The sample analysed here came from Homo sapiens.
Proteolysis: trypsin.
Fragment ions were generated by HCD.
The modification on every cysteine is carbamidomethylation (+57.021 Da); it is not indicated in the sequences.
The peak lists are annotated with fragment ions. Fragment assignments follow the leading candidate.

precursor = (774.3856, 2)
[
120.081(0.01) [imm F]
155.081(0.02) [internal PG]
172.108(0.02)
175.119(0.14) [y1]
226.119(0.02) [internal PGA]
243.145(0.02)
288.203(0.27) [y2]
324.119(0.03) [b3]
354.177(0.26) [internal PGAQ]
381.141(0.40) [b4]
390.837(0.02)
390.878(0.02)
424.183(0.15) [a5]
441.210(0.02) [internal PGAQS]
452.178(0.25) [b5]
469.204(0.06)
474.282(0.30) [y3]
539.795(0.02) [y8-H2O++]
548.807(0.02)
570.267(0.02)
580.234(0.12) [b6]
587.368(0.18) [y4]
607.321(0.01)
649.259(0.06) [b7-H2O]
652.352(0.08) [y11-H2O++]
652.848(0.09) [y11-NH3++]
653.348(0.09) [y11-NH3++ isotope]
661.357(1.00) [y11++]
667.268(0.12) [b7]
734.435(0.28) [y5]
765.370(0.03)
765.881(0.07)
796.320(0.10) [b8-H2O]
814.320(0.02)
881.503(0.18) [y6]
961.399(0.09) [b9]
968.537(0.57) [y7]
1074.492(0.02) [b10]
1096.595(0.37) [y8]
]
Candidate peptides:
- [Gln->pyro-Glu]-QDPGAQSFFLWLR, 99%
PTMs: cyclisation to pyroglutamate on the N-terminus
Molecular formula: C74H102N18O19
Share of listed intensity explained: 94%
Species: Homo sapiens
Neutral mass: 1546.757 Da
Stretches of unproven order: Q1-D2